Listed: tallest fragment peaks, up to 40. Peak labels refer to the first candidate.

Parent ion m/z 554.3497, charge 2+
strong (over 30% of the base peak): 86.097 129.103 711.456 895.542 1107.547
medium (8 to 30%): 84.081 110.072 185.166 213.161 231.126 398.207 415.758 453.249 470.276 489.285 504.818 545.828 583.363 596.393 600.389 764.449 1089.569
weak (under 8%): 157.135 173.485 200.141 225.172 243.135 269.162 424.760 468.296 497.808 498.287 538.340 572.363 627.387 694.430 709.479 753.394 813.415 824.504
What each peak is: 84.081: imm K-NH3, 86.097: imm L/I, 110.072: imm H, 185.166: a2, 213.161: b2, 269.162: y2, 468.296: y4, 504.818: y9 2+, 596.393: y5, 709.479: y6, 824.504: y7, 895.542: y8
Putative peptide: VLADIKKAHL, probability 99%
Modified residues: none | Molecular formula: C51H90N14O13 | Calculated monoisotopic mass: 1106.6812 Da | Share of listed intensity explained: 33% | Species: Homo sapiens | Precursor neutral mass: 1106.685 Da

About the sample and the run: The sample originates from Homo sapiens. Recorded for this sample: run type: fraction series; strain: SK-N-MC expressing HLA-A*02:01; material: cells; health: Ewing sarcoma; treatment: untreated; extract: HLA class I peptides (bb7.2 immunoprecipitation); fraction: 8. The peptides went into the measurement without being digested by a protease. The instrument was Orbitrap Fusion.